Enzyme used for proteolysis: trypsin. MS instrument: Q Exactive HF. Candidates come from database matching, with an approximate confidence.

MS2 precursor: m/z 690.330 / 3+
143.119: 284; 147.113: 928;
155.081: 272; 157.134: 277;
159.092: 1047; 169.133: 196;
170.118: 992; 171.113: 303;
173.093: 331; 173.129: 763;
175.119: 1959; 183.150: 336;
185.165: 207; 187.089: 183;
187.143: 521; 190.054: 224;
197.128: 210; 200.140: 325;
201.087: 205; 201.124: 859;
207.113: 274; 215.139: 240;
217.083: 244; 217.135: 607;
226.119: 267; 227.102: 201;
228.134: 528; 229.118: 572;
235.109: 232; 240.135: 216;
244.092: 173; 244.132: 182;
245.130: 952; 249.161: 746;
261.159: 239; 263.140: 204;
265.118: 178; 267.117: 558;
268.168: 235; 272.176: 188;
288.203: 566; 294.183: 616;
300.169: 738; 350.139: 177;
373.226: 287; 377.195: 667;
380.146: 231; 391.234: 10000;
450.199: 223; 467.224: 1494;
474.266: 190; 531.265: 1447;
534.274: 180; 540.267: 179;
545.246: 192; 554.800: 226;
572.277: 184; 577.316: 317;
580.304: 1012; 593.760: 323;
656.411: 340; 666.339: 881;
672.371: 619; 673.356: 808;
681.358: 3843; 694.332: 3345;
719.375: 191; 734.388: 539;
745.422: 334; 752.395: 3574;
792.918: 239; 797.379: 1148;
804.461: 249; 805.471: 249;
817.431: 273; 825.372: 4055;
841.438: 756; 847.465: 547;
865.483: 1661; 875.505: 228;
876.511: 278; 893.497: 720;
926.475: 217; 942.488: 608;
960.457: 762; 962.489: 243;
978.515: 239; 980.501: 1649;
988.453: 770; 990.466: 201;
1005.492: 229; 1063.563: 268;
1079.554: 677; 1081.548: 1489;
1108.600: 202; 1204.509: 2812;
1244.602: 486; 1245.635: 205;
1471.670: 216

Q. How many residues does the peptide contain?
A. Residues: 17.

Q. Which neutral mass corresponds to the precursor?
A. Computed: 2067.968 Da. Method: (m/z − 1.00728) × 3.

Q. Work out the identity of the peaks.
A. [(155.08, "PG internal"), (173.09, "AT internal"), (175.12, "y1"), (187.14, "TI-CO internal"), (197.13, "TI-H2O internal"), (201.12, "DL-CO internal"), (215.14, "TI internal"), (217.08, "TD internal"), (229.12, "DL internal"), (265.12, "YT internal"), (377.20, "b3"), (380.15, "YTD internal"), (450.20, "y3-NH3"), (467.22, "y3"), (531.27, "b5"), (545.25, "b9²⁺"), (580.30, "y4"), (593.76, "b10-H2O²⁺"), (666.34, "a6"), (681.36, "y5"), (694.33, "b6"), (734.39, "y6-H2O"), (752.40, "y6"), (797.38, "a7"), (825.37, "b7"), (847.47, "y7-H2O"), (865.48, "y7"), (962.49, "y8-H2O"), (980.50, "y8"), (988.45, "b8"), (1081.55, "y9"), (1204.51, "b10"), (1244.60, "y10"), (1471.67, "b13-H2O")]

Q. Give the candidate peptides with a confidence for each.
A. RGYPGYMYTDLATIYER
Assignment confidence: firm

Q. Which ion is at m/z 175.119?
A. Identity of m/z 175.119: y1 - the last residue (R), charge 1+.

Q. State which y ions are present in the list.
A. y1, y3, y4, y5, y6, y7, y8, y9 and y10.

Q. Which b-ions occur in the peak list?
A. b3, b5, b6, b7, b8, b9 and b10.